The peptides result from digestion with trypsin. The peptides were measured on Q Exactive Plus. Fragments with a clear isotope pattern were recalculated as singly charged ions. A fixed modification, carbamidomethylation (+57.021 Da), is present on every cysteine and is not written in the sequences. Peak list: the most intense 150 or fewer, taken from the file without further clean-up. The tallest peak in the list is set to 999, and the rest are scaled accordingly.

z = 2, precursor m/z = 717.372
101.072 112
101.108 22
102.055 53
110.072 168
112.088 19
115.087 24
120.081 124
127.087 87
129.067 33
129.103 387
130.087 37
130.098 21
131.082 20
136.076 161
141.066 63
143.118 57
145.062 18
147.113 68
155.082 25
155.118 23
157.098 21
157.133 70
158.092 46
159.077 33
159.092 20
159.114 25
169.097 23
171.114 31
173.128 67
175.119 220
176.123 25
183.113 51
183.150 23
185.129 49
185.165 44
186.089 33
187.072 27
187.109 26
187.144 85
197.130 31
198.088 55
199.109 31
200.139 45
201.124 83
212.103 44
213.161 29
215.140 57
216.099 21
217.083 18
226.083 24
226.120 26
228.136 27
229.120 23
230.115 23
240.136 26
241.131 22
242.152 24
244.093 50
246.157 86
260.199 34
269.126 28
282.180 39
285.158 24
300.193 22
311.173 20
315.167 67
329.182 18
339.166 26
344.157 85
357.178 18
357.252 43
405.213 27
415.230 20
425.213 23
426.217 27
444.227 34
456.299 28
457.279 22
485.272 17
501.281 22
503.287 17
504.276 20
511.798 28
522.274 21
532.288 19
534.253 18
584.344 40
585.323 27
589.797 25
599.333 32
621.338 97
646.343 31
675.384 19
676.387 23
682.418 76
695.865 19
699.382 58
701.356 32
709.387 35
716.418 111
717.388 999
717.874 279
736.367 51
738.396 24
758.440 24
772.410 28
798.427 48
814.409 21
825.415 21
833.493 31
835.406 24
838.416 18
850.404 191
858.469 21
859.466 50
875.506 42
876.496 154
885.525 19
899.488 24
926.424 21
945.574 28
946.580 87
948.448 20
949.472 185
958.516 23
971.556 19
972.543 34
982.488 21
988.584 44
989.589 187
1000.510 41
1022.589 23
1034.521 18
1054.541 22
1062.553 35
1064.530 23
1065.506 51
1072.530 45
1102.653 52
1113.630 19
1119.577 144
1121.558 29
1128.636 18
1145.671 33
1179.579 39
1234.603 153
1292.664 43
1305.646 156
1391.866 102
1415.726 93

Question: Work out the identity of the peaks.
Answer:
101.108	a1
102.055	immonium E
112.088	immonium R-NH3
120.081	immonium F
158.092	y1-NH3
175.119	y1
176.123	y1 M+1
183.113	b2-NH3
200.139	b2
244.093	internal AN(+0.98)G
246.157	y2
315.167	b3
357.178	internal AN(+0.98)GL
457.279	a5
485.272	b5
522.274	y4
584.344	b6
621.338	y5
736.367	y6
850.404	y7
949.472	y8
1062.553	y9
1119.577	y10
1234.603	y11
1305.646	y12

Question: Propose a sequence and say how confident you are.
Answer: KAN(+0.98)GLVNDVFEAR (0.99)

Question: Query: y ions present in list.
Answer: y1, y2, y4, y5, y6, y7, y8, y9, y10, y11 and y12.

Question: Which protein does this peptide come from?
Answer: Amidophosphoribosyltransferase (purF, A0A2T4XWX2), residues 47 to 59.

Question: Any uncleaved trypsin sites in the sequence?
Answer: n = 1; after K1.